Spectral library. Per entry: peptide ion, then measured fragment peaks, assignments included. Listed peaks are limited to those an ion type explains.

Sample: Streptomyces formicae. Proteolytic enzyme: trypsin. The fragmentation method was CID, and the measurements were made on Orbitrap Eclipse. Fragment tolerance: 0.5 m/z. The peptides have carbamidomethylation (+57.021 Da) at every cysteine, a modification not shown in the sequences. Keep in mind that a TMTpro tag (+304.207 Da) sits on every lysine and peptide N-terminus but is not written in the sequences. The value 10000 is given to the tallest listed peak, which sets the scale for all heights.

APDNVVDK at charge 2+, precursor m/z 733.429
```text
• 348.23   872 a1
• 376.21   4993 b1
• 451.26   5518 y1
• 566.28   1824 y2
• 588.30   3516 b3
• 665.38   2166 y3
• 702.42   1125 b4
• 724.41   3782 precursor-H2O++
• 764.44   757 y4
• 801.37   1608 b5
• 878.55   3379 y5
• 900.45   1375 b6
• 1015.55   6045 b7
• 1016.43   914 b7 M+1
• 1090.60   10000 y7
• 1091.48   1094 y7 M+1
```
Confidence: very strong

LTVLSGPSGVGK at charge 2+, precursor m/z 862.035
```text
• 390.25   724 a1
• 418.29   3628 b1
• 451.24   941 y1
• 508.34   5103 y2
• 519.35   3433 b2
• 600.44   839 b3-H2O
• 607.36   1278 y3
• 618.42   5029 b3
• 664.43   2258 y4
• 731.53   8296 b4
• 732.50   827 b4 M+1
• 800.50   1119 b5-H2O
• 818.51   6128 b5
• 848.45   4727 y6
• 852.98   3879 precursor-H2O++
• 875.55   1632 b6
• 905.49   7036 y7
• 906.47   931 y7 M+1
• 992.61   10000 y8
• 993.49   1223 y8 M+1
• 1059.57   1080 b8
• 1105.62   8838 y9
• 1106.57   1307 y9 M+1
• 1116.63   1270 b9
• 1204.68   2524 y10
• 1215.74   6226 b10
• 1216.76   1141 b10 M+1
• 1272.70   1832 b11
• 1305.78   7036 y11
```
Confidence: very strong